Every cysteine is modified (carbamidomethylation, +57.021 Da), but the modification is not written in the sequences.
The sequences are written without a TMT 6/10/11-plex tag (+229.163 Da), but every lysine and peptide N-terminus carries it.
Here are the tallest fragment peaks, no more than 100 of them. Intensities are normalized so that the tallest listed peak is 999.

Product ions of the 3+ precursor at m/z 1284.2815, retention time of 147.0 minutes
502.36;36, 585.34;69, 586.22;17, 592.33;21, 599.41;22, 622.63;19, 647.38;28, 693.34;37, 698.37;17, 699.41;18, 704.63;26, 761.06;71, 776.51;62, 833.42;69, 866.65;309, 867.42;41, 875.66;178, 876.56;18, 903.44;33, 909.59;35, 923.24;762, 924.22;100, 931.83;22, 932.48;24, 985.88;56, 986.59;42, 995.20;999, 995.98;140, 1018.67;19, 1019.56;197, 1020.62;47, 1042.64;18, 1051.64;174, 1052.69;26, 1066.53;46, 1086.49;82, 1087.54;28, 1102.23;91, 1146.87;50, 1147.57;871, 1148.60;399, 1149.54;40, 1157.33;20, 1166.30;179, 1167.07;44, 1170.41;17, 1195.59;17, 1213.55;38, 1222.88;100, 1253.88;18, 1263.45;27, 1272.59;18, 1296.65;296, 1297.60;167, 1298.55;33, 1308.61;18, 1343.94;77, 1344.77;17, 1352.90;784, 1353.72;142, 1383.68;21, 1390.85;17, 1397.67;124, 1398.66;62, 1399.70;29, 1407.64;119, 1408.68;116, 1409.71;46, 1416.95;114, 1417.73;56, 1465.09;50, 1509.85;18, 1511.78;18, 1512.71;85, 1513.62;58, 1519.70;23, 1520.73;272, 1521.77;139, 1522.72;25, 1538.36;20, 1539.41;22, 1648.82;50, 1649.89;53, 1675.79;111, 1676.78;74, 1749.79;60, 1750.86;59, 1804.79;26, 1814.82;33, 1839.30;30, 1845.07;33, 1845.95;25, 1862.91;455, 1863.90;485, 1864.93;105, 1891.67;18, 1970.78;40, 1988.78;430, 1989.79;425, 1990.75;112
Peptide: ASPNSFWQPYIQTLPSEYDTPLYFEEDEVR
Est. probability: 99%
Modifications: only the fixed ones; Chemical formula: C175[13C]4H253N38[15N]O56; Calculated monoisotopic mass: 3849.8253 Da; Matched intensity: 79%; Backbone bonds with an ion: 18 of 29; Organism: Homo sapiens; Observed mass: 3849.823 Da; Stretches of unproven order: A1-N4, S5-F6, P9-Y10, P15-S16, P21-L22, E26-R30
Peak assignments: 995.20 y16++ | 1147.57 b8 | 1352.90 y22++ | 923.24 y7 | 1863.90 b14 isotope | 1862.91 b14 | 1988.78 y16 | 1989.79 y16 isotope | 1148.60 b8 isotope | 1296.65 y10 | 1520.73 b11 | 1019.56 b7 | 1166.30 y19++ | 875.66 b13++ | 1051.64 y17++ | 1297.60 y10 isotope | 1521.77 b11 isotope | 1397.67 y11 | 1407.64 b10 | 1408.68 b10 isotope | 1416.95 y23++ | 1675.79 y13 | 924.22 y7 isotope | 1222.88 y20++ | 1102.23 y18++ | 1512.71 y12 | 1086.49 y8 | 1676.78 y13 isotope | 833.42 b6 | 1398.66 y11 isotope | 1749.79 b13 | 1750.86 b13 isotope | 1513.62 y12 isotope | 985.88 y16-H2O++ | 1649.89 b12 isotope | 1648.82 b12 | 1020.62 b7 isotope | 1970.78 y16-H2O | 1213.55 y20-H2O++ | 1087.54 y8 isotope | 647.38 y5 | 1804.79 y14 | 599.41 b4 | 1538.36 b24++

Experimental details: Source species: Homo sapiens. The proteins had been digested by trypsin. Note that the data were acquired on Orbitrap Fusion Lumos with CID fragmentation. MS2 resolution: low (0.5 m/z tolerance).